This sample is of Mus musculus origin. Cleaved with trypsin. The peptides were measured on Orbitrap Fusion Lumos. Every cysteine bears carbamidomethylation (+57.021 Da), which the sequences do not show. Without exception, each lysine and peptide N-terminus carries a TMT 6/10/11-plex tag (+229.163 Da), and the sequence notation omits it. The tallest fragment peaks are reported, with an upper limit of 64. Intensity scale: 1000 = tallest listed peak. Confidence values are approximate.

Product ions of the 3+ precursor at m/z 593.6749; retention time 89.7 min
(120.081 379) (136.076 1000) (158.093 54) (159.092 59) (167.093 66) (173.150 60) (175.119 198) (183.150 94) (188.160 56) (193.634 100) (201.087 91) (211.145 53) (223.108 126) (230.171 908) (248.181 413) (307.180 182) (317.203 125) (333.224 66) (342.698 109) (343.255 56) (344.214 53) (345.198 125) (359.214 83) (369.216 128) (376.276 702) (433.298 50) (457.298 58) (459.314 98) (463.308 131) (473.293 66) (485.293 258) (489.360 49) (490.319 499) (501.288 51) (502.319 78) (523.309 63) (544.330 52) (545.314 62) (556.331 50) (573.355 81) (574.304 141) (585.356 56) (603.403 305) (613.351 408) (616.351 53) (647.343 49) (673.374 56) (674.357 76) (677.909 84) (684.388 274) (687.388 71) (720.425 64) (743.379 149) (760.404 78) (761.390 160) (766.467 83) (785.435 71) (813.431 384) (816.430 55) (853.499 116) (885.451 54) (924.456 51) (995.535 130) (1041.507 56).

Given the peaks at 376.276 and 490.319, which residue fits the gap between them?
Peak-to-peak difference 114.043; matches asparagine (N), residue mass 114.043.

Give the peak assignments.
376.276 → y_1
490.319 → y_2
603.403 → y_3
766.467 → y_4
853.499 → y_5
317.203 → b_1
485.293 → b_3
613.351 → b_4
684.388 → b_5
813.431 → b_6
473.293 → y_2-NH3
995.535 → b_8-H2O
457.298 → a_3
585.356 → a_4
785.435 → a_6
201.087 → internal-AE
136.076 → imm Y
230.171 → cleaved tag

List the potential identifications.
SPAQAELSYLNK, probability 0.99

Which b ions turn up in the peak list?
b1, b3, b4, b5 and b6.

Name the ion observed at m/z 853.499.
Ion: y_5. m/z: 853.499. Corresponds to the last 5 residues (SYLNK), charge 1+.

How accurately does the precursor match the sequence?
The deviation from the calculated m/z of 593.6733 is +2.7 ppm.

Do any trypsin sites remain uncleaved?
Zero.